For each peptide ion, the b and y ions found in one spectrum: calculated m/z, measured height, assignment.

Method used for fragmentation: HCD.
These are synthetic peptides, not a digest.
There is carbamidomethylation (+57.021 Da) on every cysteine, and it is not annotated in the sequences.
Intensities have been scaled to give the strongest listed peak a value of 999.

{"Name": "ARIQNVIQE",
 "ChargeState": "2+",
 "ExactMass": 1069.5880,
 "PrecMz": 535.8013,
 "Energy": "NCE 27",
 "masses": [148.060,228.146,276.119,292.169,341.703,389.203,398.245,469.288,583.331,682.399,795.484,923.542],
 "heights": [140,30,300,50,230,80,40,70,220,679,999,230],
 "ann": ["y1","b2","y2","b5²⁺","b6²⁺","y3","b7²⁺","b4","b5","b6","b7","b8"]}

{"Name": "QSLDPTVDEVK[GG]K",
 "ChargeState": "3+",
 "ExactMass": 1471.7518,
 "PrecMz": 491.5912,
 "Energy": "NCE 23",
 "masses": [147.113,216.098,309.184,329.182,366.698,389.251,416.232,444.209,466.756,488.319,515.282,541.262,572.796,629.338,642.309,663.830,672.854,732.389,741.378,831.457,856.405,932.505,985.447,1029.557],
 "heights": [40,20,10,20,190,150,180,140,20,220,749,40,170,60,340,30,180,999,60,270,40,20,30,20],
 "ann": ["y1","b2","y4²⁺","b3","y5²⁺","y2","y6²⁺","b4","y7²⁺","y3","y8²⁺","b5","y9²⁺","y10²⁺","b6","b11²⁺","y11²⁺","y5","b7","y6","b8","y7","b9","y8"]}

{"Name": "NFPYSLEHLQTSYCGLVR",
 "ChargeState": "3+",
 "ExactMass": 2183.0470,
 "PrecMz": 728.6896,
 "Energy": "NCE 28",
 "masses": [175.119,262.119,359.171,444.293,604.324,615.301,667.338,731.859,767.387,788.401,831.917,854.419,913.449,955.467,961.975,1083.525,1196.609,1333.668],
 "heights": [30,120,20,20,40,20,50,30,30,40,190,50,160,80,999,70,50,40],
 "ann": ["y1","b2","b3","y4","y5","b10²⁺","y11²⁺","y12²⁺","y6","y13²⁺","y14²⁺","y7","y15²⁺","y8","y16²⁺","y9","y10","y11"]}

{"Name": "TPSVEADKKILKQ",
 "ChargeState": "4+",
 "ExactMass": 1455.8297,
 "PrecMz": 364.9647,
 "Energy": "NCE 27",
 "masses": [147.076,199.108,275.171,286.140,315.203,379.268,385.208,388.255,420.250,436.782,452.601,472.300,501.340,514.251,536.822,586.356,629.434,629.872],
 "heights": [937,187,375,62,125,687,125,312,125,250,999,562,187,62,687,250,187,562],
 "ann": ["y1","b2","y2","b3","y8³⁺","y6²⁺","b4","y3","y11³⁺","y7²⁺","y12³⁺","y8²⁺","y4","b5","y9²⁺","y10²⁺","y5","y11²⁺"]}

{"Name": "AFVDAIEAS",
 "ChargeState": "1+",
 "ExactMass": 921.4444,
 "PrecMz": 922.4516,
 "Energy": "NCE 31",
 "masses": [106.050,219.113,306.130,318.181,433.208,504.245,605.278,617.329,746.372],
 "heights": [20,480,40,180,609,999,60,240,130],
 "ann": ["y1","b2","y3","b3","b4","b5","y6","b6","b7"]}